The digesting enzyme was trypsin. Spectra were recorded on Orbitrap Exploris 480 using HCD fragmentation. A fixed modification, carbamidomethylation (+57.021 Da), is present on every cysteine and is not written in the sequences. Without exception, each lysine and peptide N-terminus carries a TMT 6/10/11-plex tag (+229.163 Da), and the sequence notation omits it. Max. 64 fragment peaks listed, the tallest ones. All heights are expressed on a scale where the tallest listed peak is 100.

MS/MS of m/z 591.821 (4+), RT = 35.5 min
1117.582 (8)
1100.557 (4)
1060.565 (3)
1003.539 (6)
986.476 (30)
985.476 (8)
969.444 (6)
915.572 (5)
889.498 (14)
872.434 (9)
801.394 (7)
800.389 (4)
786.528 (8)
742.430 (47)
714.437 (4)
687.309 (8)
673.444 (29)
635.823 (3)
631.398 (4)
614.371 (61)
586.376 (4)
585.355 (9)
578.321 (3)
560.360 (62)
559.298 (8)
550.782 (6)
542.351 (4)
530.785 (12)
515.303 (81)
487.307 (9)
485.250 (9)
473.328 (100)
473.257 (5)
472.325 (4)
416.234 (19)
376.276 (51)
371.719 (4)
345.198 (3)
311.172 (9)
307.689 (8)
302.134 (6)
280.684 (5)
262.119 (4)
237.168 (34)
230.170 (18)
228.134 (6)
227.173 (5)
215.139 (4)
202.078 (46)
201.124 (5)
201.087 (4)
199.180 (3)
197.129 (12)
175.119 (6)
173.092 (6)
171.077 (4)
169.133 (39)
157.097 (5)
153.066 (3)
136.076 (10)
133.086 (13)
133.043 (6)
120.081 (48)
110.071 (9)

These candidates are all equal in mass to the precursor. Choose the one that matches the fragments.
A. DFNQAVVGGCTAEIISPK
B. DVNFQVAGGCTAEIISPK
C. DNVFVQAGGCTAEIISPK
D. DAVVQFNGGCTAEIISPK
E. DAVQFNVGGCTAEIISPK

Choose D, DAVVQFNGGCTAEIISPK. How many b and y ions does each candidate match? 12 for A, 12 for B, 12 for C, 17 for D and 14 for E.

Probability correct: 0.99
Marked peaks: 120.081 -> Imm-F, 133.043 -> Imm-C(cam), 173.092 -> TA internal, 201.087 -> AE internal, 201.124 -> IS internal, 228.134 -> VQ internal, 230.170 -> tag ion, 237.168 -> y2++, 262.119 -> FN internal, 280.684 -> y3++, 302.134 -> TAE internal, 345.198 -> b1, 376.276 -> y1, 416.234 -> b2, 473.328 -> y2, 487.307 -> a3, 515.303 -> b3, 542.351 -> y3-H2O, 560.360 -> y3, 586.376 -> a4, 614.371 -> b4, 673.444 -> y4, 714.437 -> a5, 742.430 -> b5, 786.528 -> y5, 889.498 -> b6, 915.572 -> y6, 1003.539 -> b7, 1060.565 -> b8, 1100.557 -> b9-NH3, 1117.582 -> b9